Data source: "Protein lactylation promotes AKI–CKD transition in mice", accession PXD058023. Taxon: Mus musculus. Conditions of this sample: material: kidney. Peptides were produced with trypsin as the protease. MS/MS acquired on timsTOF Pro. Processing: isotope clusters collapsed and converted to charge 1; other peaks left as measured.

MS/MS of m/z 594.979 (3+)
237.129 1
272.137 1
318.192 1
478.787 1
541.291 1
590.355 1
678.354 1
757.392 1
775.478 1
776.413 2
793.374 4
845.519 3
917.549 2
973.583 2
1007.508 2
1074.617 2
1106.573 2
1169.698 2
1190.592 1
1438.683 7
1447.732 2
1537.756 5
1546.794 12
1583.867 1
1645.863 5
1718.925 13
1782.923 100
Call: HVVFGHVK[hydroxyisobutyryl]EGM[Oxidation]DVVK
Confidence: fairly confident, 90%
Modifications: hydroxyisobutyrylation on K8 and oxidation on M11 | Chemical formula: C80H127N21O23S | Theoretical neutral mass: 1781.9134 Da | Share of listed intensity explained: 80% | Bonds covered: 8 of 14 | Protein: Peptidyl-prolyl cis-trans isomerase F, mitochondrial (Ppif, Q99KR7) | Residues: 167-181 | Taxon: Mus musculus | Residues whose order the peaks leave open: F4-H6, E9-D12, V14-K15
Peak assignments: 1782.923 parent, 1546.794 y13, 1438.683 b12, 1645.863 y14, 1537.756 b13, 793.374 y7, 1106.573 y9, 776.413 b7, 1447.732 y12, 1007.508 y8, 318.192 b3-H2O